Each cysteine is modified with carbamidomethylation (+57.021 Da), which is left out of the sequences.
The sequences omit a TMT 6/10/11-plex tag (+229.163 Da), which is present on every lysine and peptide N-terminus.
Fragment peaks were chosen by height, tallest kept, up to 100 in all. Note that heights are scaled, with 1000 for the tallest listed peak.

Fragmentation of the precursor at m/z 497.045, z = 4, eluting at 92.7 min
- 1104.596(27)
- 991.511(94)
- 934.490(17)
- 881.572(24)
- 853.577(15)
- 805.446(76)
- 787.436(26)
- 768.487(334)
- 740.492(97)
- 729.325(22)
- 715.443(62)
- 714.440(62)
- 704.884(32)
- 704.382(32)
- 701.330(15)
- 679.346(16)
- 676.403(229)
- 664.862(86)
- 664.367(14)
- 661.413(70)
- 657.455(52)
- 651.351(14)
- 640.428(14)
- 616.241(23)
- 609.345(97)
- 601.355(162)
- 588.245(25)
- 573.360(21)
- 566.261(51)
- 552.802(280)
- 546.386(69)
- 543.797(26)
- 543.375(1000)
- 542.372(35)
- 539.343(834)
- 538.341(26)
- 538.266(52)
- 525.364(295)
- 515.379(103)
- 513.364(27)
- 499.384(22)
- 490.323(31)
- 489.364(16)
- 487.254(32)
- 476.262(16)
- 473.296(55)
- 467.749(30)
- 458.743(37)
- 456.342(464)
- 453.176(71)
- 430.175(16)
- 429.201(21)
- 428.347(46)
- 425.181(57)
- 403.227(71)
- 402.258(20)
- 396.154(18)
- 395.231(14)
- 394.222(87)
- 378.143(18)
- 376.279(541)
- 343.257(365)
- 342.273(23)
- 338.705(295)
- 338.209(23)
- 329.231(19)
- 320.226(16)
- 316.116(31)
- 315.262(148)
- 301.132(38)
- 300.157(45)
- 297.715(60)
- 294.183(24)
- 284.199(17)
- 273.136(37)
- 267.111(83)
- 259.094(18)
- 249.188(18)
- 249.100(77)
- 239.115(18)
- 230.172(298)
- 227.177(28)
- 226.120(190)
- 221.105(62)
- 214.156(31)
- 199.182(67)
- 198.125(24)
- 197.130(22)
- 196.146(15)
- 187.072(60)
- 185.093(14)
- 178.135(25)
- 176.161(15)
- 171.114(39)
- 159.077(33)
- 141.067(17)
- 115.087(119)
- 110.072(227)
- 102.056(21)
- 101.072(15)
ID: ILSPQILGEEHYK
Reliability: tentative
Alternatives: ILSPQIIGEEHYK (tentative)
Leucine and isoleucine cannot be told apart here.
Measured neutral mass: 1984.151 Da
Matched peaks (top candidate): 101.072 imm. Q | 102.056 imm. E | 110.072 imm. H | 159.077 int(GE-CO) | 171.114 int(LG) | 185.093 int(SP) | 187.072 int(GE) | 198.125 int(PQ-CO) | 199.182 int(IL-CO) | 226.120 int(PQ) | 227.177 int(IL) | 230.172 intact tag | 239.115 int(EH-CO) | 249.100 int(EH-H2O) | 259.094 int(EE) | 267.111 int(EH) | 273.136 int(HY-CO) | 284.199 int(ILG) | 300.157 int(LGE) | 301.132 int(HY) | 315.262 a1 | 316.116 int(GEE) | 338.705 y3 2+ | 343.257 b1 | 376.279 y1 | 378.143 int(EEH-H2O) | 394.222 y4-H2O 2+ | 396.154 int(EEH) | 403.227 y4 2+ | 428.347 a2 | 429.201 int(LGEE) | 430.175 int(EHY) | 453.176 int(GEEH) | 456.342 b2 | 458.743 y5-H2O 2+ | 467.749 y5 2+ | 487.254 y6-H2O 2+ | 515.379 a3 | 525.364 b3-H2O | 539.343 y2 | 543.375 b3 | 543.797 y7-H2O 2+ | 552.802 y7 2+ | 609.345 y8 2+ | 640.428 b4 | 664.367 y9-H2O 2+ | 664.862 y9-NH3 2+ | 676.403 y3 | 740.492 a5 | 768.487 b5 | 787.436 y4-H2O | 805.446 y4 | 853.577 a6 | 881.572 b6 | 934.490 y5 | 991.511 y6 | 1104.596 y7

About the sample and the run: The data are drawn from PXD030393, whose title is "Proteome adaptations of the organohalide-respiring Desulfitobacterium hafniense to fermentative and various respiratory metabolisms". The sample originates from Desulfitobacterium hafniense DCB-2. The sample: strain: DCB-2; material: cells; extract: OFF-Gel peptide fraction; fraction: 05. Digestion of the proteins employed trypsin. The instrument in this experiment was Orbitrap Fusion Lumos; ions were fragmented by HCD.